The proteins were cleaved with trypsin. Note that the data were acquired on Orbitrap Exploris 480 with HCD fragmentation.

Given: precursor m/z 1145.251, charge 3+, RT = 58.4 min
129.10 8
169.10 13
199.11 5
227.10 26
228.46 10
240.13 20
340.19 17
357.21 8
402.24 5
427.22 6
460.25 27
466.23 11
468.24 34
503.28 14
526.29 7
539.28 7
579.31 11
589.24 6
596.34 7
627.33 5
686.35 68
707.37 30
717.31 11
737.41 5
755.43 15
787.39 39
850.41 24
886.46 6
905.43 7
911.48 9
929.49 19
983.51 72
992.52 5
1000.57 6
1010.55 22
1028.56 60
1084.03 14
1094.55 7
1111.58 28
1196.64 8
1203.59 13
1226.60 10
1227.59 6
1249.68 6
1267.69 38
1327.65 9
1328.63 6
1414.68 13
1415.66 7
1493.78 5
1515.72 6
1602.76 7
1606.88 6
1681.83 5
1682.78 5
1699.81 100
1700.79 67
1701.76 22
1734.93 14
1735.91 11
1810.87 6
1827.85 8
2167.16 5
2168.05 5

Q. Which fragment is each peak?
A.
ion	m/z
y_4	460.25
y_6	686.35
y_7	787.39
y_8	886.46
y_9	983.51
y_10	1111.58
y_11	1226.60
y_12	1327.65
y_13	1414.68
y_14	1515.72
y_15	1602.76
y_16	1699.81
y_16(2+)	850.41
y_17	1827.85
y_20(2+)	1084.03
y_23(2+)	1203.59
b_4	402.24
b_5	503.28
b_9	929.49
b_10	1028.56
b_12	1196.64
b_13	1267.69
b_15	1493.78
b_16	1606.88
b_17	1734.93
y_10-17	1094.55
y_16-17	1682.78
y_17-17	1810.87
y_17-18(2+)	905.43
b_9-18	911.48
b_13-18	1249.68
a_10	1000.57
internal PA	169.10
internal TP	199.11
internal PE	227.10
internal PAA	240.13
internal PEL	340.19
internal PETV	427.22
internal PAAPE	466.23
internal PELQ	468.24
internal PETVV	526.29
internal PAAPEL	579.31
internal PSTSTD	589.24

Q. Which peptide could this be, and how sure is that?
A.
1. SSVKTPETVVPAAPELQPSTSTDQPVTPEPTSR: high, 99%

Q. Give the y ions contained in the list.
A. y4, y6, y7, y8, y9, y10, y11, y12, y13, y14, y15, y16, y17, y20 and y23.

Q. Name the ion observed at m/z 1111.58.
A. For m/z 1111.58, the assignment is y_10: the last 10 residues (QPVTPEPTSR), charge 1+.

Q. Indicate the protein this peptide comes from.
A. Mediator of DNA damage checkpoint protein 1 (MDC1, Q14676), residues 1522 to 1554.